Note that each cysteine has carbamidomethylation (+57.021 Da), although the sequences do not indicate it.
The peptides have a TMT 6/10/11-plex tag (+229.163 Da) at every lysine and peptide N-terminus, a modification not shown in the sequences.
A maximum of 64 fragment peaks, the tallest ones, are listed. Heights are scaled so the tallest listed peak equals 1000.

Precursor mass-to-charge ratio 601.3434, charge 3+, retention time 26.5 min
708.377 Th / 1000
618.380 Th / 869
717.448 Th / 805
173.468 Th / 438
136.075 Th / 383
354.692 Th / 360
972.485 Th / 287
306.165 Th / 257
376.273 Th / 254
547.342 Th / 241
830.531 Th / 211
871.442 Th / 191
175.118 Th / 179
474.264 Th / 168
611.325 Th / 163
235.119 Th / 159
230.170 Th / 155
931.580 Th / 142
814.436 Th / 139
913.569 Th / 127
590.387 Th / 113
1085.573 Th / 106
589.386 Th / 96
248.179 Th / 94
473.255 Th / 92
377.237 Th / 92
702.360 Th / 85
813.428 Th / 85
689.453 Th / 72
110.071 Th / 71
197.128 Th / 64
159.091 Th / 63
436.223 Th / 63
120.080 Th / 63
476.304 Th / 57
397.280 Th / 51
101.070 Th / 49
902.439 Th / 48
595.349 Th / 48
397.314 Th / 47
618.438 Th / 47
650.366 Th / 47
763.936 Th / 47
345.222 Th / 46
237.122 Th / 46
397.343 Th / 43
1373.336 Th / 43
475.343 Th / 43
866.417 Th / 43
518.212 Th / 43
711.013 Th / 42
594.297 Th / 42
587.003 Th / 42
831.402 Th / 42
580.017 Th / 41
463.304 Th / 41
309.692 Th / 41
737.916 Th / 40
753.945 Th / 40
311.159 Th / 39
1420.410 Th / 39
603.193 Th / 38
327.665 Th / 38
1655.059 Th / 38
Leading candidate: FVAAVLTYPHEVAR (99%)
Formula: C82[13C]4H133N20[15N]O21 | Calculated mass: 1801.0089 Da | Mass error: -0.3 ppm | Share of listed intensity explained: 71% | Source protein: Mitochondrial carrier protein rim2-like protein (CTHT_0011570, G0S0X4) | Protein positions: 302-315 | Observed mass: 1801.008 Da | Order not shown by the fragments: V12-A13
Assignments:
mz,ion
110.071,imm(H)
120.080,imm(F)
136.075,imm(Y)
175.118,y1
230.170,whole tag
235.119,internal-PH
306.165,y5^2+
345.222,y3
354.692,y6^2+
377.237,b1
436.223,y7^2+
474.264,y4
476.304,b2
547.342,b3
590.387,a4
594.297,y5-NH3
611.325,y5
618.380,b4
689.453,a5
708.377,y6
717.448,b5
830.531,b6
871.442,y7
913.569,b7-H2O
931.580,b7
972.485,y8
1085.573,y9

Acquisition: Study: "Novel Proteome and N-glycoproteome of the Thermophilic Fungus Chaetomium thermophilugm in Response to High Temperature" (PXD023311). The specimen is from Thermochaetoides thermophila. Experimental condition: strain: CGMCC 3.17990; material: mycelium; medium: CCM medium; time: 3 days growth; temperature: 30, 50 and 55 °C mixed in one TMT set; fraction: 9. For digestion, trypsin was used. Instrument: Q Exactive Plus, HCD.